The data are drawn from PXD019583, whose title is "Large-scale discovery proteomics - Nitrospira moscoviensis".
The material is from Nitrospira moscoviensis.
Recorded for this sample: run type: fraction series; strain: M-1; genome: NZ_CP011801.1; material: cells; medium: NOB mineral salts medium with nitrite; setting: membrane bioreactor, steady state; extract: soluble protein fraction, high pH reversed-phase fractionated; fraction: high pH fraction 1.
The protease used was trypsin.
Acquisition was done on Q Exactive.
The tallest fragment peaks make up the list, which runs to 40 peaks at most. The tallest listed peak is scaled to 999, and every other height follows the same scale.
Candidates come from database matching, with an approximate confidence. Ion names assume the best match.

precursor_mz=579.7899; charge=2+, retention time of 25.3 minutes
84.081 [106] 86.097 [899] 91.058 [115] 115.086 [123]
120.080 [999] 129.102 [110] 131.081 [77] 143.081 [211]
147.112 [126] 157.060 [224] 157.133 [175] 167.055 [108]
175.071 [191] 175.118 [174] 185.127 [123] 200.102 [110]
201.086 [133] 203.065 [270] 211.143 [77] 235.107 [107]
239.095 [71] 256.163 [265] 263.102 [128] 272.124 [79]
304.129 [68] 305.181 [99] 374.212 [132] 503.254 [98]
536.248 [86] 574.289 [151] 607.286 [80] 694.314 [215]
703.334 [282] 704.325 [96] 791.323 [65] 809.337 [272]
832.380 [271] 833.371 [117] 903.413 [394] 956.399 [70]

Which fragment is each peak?
y1 +R at 175.12, y3 +AQ at 374.21, y4 +E at 503.25, y5 +A at 574.29, y6 +E at 703.33, y7 +E at 832.38, y8 +A at 903.41, b2 +AA at 143.08, b3 +L at 256.16, a2 at 115.09, AL-CO internal at 157.13, AL internal at 185.13, AQ internal at 200.10, AE internal at 201.09, AEA internal at 272.12, Imm-L/I at 86.10

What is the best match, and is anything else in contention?
AALAEEAEAQR (confidence 99%)

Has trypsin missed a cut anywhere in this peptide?
Missed cleavages: none.

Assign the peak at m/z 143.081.
Peak at m/z 143.081, assigned b2: the first 2 residues (AA), charge 1+.

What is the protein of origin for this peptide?
Transcription termination/antitermination protein NusA (nusA, A0A0K2GIS2), residues 356 to 366.